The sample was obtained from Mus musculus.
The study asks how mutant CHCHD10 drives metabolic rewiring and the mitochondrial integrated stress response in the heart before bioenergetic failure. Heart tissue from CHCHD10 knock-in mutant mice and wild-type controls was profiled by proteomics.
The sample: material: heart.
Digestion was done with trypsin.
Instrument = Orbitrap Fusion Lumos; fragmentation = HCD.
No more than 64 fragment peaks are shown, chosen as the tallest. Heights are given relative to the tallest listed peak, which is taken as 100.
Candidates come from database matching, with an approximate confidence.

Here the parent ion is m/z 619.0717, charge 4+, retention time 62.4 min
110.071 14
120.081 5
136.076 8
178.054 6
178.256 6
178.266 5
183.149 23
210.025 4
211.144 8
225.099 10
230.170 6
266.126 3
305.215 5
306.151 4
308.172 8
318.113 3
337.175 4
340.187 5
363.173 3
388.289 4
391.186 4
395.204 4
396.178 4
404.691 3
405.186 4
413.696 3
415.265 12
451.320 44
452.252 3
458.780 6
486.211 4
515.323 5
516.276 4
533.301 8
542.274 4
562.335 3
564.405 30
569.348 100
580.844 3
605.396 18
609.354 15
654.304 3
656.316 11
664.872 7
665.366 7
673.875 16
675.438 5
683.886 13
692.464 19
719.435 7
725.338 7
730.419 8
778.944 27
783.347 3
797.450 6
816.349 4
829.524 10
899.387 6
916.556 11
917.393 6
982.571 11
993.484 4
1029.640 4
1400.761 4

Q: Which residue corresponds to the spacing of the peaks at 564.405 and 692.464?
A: The gap is 128.059, which matches glutamine (Q), residue mass 128.059.

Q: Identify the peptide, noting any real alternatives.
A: VAHSFNC[Carbamidomethyl]TPIEGMLSHQLK[TMTpro] (prob. 99%)

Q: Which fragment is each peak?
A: 110.07 [immonium H]; 120.08 [immonium F]; 183.15 [internal PI-CO]; 211.14 [internal PI]; 225.10 [internal HS]; 266.13 [internal HQ]; 305.22 [cleaved tag]; 308.17 [b3]; 318.11 [internal EGM]; 340.19 [internal PIE]; 395.20 [b4]; 415.27 [y4²⁺]; 451.32 [y1]; 458.78 [y5²⁺]; 486.21 [internal HSFN]; 515.32 [y6²⁺]; 542.27 [b5]; 564.41 [y2]; 580.84 [y7²⁺]; 609.35 [y8²⁺]; 656.32 [b6]; 664.87 [y9-H2O²⁺]; 665.37 [y9-NH3²⁺]; 673.88 [y9²⁺]; 675.44 [y3-NH3]; 692.46 [y3]; 730.42 [y10²⁺]; 778.94 [y11²⁺]; 816.35 [b7]; 829.52 [y4]; 899.39 [b8-H2O]; 916.56 [y5]; 917.39 [b8]; 1029.64 [y6]

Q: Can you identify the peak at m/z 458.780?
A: m/z 458.780 is labelled y5²⁺, which refers to the last 5 residues (SHQLK), charge 2+.

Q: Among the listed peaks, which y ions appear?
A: y1, y2, y3, y4, y5, y6, y7, y8, y9, y10 and y11.

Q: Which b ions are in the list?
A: b3, b4, b5, b6, b7 and b8.